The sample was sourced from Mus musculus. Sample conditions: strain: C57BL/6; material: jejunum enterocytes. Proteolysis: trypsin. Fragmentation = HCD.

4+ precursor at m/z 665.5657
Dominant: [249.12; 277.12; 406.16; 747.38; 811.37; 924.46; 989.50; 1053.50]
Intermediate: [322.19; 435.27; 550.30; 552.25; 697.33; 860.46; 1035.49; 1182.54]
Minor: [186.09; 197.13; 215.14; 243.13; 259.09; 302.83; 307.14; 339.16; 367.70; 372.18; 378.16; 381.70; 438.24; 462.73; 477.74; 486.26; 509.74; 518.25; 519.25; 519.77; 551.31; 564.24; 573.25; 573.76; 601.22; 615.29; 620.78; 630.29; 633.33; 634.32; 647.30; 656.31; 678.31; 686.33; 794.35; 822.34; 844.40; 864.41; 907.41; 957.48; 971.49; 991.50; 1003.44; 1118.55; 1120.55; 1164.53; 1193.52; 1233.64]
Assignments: -
Proposed peptides: unknown
Measured neutral mass: 2658.234 Da